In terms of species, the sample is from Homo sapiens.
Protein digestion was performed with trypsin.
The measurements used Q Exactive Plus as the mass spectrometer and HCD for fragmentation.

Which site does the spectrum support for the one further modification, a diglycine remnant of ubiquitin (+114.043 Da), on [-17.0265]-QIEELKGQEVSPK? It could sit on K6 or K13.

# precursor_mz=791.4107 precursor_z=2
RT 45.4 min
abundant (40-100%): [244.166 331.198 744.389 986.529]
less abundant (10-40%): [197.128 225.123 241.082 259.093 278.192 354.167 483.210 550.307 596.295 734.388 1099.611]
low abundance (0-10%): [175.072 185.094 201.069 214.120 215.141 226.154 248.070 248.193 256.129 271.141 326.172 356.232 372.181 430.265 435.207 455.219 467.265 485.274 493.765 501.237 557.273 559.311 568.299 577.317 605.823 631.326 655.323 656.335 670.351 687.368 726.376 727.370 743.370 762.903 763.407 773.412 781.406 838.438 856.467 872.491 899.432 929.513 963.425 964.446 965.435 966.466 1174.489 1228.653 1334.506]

Assigned site K6: [-17.0265]-QIEELK[+114.0429]GQEVSPK. It is K6, and not K13, that fits y2 at 244.166, y3 at 331.198 and y7 at 744.389.

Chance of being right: 99%
Peaks accounted for: 185.094 internal SP | 197.128 a2 | 225.123 b2 | 226.154 y2-H2O | 241.082 internal EE-H2O | 244.166 y2 | 259.093 internal EE | 326.172 a3 | 331.198 y3 | 354.167 b3 | 356.232 internal LK[+114.0429] | 430.265 y4 | 467.265 internal ELK[+114.0429]-H2O | 483.210 b4 | 485.274 internal ELK[+114.0429] | 493.765 y8 2+ | 550.307 y9 2+ | 557.273 internal K[+114.0429]GQE | 559.311 y5 | 568.299 a5 | 596.295 b5 | 605.823 y10-H2O 2+ | 687.368 y6 | 726.376 y7-H2O | 727.370 y7-NH3 | 744.389 y7 | 838.438 b6 | 986.529 y8 | 1099.611 y9 | 1228.653 y10